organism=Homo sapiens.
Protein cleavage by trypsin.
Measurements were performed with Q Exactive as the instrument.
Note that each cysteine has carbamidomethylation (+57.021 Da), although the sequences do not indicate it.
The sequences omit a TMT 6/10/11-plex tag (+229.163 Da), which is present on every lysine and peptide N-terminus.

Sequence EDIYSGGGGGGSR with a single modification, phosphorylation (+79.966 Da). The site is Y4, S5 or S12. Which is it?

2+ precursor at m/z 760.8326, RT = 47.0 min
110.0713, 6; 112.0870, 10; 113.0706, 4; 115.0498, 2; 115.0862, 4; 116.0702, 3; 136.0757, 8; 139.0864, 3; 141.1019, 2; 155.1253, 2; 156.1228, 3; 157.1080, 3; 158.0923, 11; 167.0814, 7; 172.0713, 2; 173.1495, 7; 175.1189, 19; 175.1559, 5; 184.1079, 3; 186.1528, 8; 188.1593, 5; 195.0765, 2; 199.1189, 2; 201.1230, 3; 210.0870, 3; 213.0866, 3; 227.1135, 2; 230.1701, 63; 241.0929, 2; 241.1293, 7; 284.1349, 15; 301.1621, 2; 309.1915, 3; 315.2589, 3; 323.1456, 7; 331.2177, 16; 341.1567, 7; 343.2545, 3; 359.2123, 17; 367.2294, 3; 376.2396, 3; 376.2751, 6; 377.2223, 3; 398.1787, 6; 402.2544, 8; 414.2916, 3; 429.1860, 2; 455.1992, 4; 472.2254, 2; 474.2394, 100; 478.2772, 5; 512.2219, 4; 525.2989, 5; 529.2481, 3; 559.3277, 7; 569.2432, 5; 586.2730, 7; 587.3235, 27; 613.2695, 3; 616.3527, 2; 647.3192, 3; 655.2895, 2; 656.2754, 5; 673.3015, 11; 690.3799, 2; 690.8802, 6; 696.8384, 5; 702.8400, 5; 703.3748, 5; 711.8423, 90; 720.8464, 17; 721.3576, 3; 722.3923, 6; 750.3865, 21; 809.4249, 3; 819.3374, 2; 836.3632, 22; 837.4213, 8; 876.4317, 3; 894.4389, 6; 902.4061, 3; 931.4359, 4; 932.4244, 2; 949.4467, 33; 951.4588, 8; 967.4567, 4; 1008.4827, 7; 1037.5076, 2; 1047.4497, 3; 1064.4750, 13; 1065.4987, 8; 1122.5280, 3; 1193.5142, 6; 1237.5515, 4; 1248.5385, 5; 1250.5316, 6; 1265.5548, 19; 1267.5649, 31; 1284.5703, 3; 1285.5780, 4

Site assignment: S12 (EDIYSGGGGGGS[Phospho]R). The fragment evidence, b5 at 837.4213, b7 at 951.4588 and b9 at 1065.4987, agrees with S12 but not with S5. A modification at S12 accounts for b4 at 750.3865, b7 at 951.4588 and b9 at 1065.4987, whereas one at Y4 does not.

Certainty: confident
Matched peaks:
112.0870	immonium R-NH3
115.0498	internal GG
136.0757	immonium Y
157.1080	y1-H2O
158.0923	y1-NH3
172.0713	internal GGG
175.1189	y1
230.1701	cleaved tag
301.1621	y3-H3PO4
331.2177	a1
359.2123	b1
472.2254	y6-H3PO4
474.2394	b2
529.2481	y7-H3PO4
559.3277	a3
586.2730	y8-H3PO4
587.3235	b3
673.3015	y9-H3PO4
711.8423	p-H3PO4(2+)
722.3923	a4
750.3865	b4
809.4249	a5
836.3632	y10-H3PO4
837.4213	b5
876.4317	b6-H2O
894.4389	b6
949.4467	y11-H3PO4
951.4588	b7
1008.4827	b8
1037.5076	a9
1064.4750	y12-H3PO4
1065.4987	b9
1122.5280	b10